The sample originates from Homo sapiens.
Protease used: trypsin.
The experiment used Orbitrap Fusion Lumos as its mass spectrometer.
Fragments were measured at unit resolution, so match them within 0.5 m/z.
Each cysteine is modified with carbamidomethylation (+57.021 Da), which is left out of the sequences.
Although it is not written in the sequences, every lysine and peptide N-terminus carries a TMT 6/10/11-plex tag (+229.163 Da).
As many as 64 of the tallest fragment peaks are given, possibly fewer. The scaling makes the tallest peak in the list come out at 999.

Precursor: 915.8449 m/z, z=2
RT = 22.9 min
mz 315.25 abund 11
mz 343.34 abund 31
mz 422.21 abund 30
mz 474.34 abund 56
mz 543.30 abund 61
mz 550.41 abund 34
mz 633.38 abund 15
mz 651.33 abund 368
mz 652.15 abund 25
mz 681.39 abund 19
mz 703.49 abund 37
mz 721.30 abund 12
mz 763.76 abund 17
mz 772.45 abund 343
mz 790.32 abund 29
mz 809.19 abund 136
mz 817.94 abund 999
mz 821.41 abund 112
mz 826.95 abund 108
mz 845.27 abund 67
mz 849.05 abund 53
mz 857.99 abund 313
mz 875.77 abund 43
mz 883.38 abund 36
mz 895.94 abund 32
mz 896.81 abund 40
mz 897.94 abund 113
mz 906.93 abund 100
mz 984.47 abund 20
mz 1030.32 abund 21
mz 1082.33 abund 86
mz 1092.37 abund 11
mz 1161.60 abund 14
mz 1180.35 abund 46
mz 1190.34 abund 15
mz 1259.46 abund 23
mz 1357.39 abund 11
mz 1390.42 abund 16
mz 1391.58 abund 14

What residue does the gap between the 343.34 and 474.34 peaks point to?
A difference of 131.00 is observed; it matches methionine (M), residue mass 131.04.

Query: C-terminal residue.
Residue: arginine (R).

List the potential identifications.
IMS[Phospho]CS[Phospho]PDTQCSR, probability 98%

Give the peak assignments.
315.25	a1
343.34	b1
422.21	y3
474.34	b2
543.30	b3-H3PO4
550.41	y4
651.33	y5
652.15	y5 M+1
703.49	b4-H3PO4
845.27	y7-H2O
906.93	p-H2O²⁺
1030.32	y8
1082.33	b7-H3PO4
1092.37	y9-H3PO4
1180.35	b7
1259.46	y10-H3PO4
1390.42	y11-H3PO4